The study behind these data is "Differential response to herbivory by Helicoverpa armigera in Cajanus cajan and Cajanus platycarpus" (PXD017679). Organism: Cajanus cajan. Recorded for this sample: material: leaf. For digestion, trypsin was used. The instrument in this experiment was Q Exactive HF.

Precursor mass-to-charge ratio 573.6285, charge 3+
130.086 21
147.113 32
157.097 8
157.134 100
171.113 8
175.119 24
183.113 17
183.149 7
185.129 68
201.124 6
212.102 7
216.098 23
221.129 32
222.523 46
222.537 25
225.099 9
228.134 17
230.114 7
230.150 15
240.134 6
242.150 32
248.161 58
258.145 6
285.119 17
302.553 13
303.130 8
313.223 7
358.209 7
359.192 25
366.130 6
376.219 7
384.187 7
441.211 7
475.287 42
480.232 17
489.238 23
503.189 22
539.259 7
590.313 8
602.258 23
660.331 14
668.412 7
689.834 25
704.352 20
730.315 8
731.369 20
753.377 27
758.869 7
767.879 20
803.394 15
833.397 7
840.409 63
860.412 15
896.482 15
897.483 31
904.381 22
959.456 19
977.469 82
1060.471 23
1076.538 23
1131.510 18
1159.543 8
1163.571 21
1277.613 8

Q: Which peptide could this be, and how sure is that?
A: LAGVTNSVHSYDVQTK
Assignment confidence: very high, 99%

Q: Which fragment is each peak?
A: 130.086 [y1-NH3] | 147.113 [y1] | 157.097 [int GV] | 157.134 [a2] | 183.113 [int VT-H2O] | 185.129 [b2] | 201.124 [int VT] | 212.102 [int QT-H2O] | 216.098 [int TN] | 225.099 [int HS] | 228.134 [int VQ] | 230.114 [int QT] | 230.150 [y2-H2O] | 240.134 [int GVT-H2O] | 242.150 [b3] | 248.161 [y2] | 258.145 [int GVT] | 285.119 [int TNS-H2O] | 303.130 [int TNS] | 358.209 [y3-H2O] | 359.192 [y3-NH3] | 366.130 [int SYD] | 376.219 [y3] | 475.287 [y4] | 480.232 [y8-H2O^2] | 489.238 [y8^2] | 503.189 [int HSYD] | 590.313 [y5] | 689.834 [y12^2] | 753.377 [y6] | 758.869 [y14-H2O^2] | 767.879 [y14^2] | 803.394 [y15^2] | 840.409 [y7] | 959.456 [y8-H2O] | 977.469 [y8] | 1076.538 [y9] | 1163.571 [y10] | 1277.613 [y11]

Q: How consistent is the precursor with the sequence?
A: The error is +0.1 ppm relative to the theoretical m/z of 573.6284.